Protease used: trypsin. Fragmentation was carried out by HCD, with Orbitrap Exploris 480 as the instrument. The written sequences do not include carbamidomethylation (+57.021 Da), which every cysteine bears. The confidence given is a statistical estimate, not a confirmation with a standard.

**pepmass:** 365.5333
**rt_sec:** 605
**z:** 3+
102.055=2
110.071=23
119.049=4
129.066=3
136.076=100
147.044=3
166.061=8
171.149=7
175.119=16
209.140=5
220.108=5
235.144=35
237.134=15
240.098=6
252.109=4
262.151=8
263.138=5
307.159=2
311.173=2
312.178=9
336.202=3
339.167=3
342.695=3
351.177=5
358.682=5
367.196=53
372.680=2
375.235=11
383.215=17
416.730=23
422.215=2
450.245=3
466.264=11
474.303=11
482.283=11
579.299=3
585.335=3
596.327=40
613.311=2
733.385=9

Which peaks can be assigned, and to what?
136.076 (imm. Y), 367.196 (y6 2+), 596.327 (y5), 235.144 (a2), 416.730 (y7 2+), 110.071 (imm. H), 383.215 (y3), 175.119 (y1), 237.134 (internal VH), 466.264 (y8 2+), 482.283 (y4), 312.178 (y2), 733.385 (y6), 263.138 (b2), 358.682 (y6-NH3 2+), 209.140 (internal VH-CO), 351.177 (internal VHN), 252.109 (internal HN), 336.202 (internal VVH), 579.299 (y5-NH3), 450.245 (internal VVHN), 422.215 (internal HNVA), 613.311 (b5), 307.159 (b5 2+)

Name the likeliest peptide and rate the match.
YVVHNVAHR (99%)